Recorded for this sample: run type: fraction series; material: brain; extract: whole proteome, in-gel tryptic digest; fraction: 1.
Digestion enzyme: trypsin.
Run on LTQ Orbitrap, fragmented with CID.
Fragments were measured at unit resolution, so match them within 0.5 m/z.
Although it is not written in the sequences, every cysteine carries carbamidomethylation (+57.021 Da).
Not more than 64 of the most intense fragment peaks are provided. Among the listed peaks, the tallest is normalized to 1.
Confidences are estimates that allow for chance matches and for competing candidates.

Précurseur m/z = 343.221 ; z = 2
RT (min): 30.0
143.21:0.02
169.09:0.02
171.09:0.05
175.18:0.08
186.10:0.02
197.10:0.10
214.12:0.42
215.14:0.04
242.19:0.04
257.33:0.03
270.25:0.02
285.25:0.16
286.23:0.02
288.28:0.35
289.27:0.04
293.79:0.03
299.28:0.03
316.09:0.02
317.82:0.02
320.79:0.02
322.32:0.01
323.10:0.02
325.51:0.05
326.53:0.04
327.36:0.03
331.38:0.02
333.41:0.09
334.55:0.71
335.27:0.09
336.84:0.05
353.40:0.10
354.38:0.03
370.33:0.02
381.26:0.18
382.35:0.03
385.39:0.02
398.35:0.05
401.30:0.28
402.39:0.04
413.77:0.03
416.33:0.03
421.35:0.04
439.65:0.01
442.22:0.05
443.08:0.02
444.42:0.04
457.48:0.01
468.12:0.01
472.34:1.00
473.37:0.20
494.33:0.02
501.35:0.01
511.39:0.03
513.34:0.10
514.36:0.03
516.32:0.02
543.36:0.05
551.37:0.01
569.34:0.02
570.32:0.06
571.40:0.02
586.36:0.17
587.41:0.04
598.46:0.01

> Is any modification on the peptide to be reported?
No.

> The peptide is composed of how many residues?
It has 7 residues.

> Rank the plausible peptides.
AAAALLR [0.98]

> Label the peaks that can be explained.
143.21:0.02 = unknown
169.09:0.02 = unknown
171.09:0.05 = unknown
175.18:0.08 = y1
186.10:0.02 = unknown
197.10:0.10 = b3-NH3
214.12:0.42 = b3
215.14:0.04 = unknown
242.19:0.04 = unknown
257.33:0.03 = unknown
270.25:0.02 = unknown
285.25:0.16 = b4
286.23:0.02 = unknown
288.28:0.35 = y2
289.27:0.04 = unknown
293.79:0.03 = unknown
299.28:0.03 = unknown
316.09:0.02 = unknown
317.82:0.02 = unknown
320.79:0.02 = unknown
322.32:0.01 = unknown
323.10:0.02 = unknown
325.51:0.05 = unknown
326.53:0.04 = unknown
327.36:0.03 = unknown
331.38:0.02 = unknown
333.41:0.09 = unknown
334.55:0.71 = precursor-H2O 2+
335.27:0.09 = unknown
336.84:0.05 = unknown
353.40:0.10 = unknown
354.38:0.03 = unknown
370.33:0.02 = unknown
381.26:0.18 = unknown
382.35:0.03 = unknown
385.39:0.02 = unknown
398.35:0.05 = b5
401.30:0.28 = y3
402.39:0.04 = y3 13C
413.77:0.03 = unknown
416.33:0.03 = unknown
421.35:0.04 = unknown
439.65:0.01 = unknown
442.22:0.05 = unknown
443.08:0.02 = unknown
444.42:0.04 = unknown
457.48:0.01 = unknown
468.12:0.01 = unknown
472.34:1.00 = y4
473.37:0.20 = y4 13C
494.33:0.02 = unknown
501.35:0.01 = unknown
511.39:0.03 = b6
513.34:0.10 = unknown
514.36:0.03 = unknown
516.32:0.02 = unknown
543.36:0.05 = y5
551.37:0.01 = unknown
569.34:0.02 = unknown
570.32:0.06 = unknown
571.40:0.02 = unknown
586.36:0.17 = unknown
587.41:0.04 = unknown
598.46:0.01 = unknown

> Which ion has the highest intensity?
That peak, m/z 472.34, is y4: the last 4 residues (ALLR), charge 1+.

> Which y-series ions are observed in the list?
y1, y2, y3, y4 and y5.

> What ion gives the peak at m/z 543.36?
The m/z 543.36 peak is y5, meaning the last 5 residues (AALLR), charge 1+.

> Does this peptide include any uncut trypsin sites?
There are none.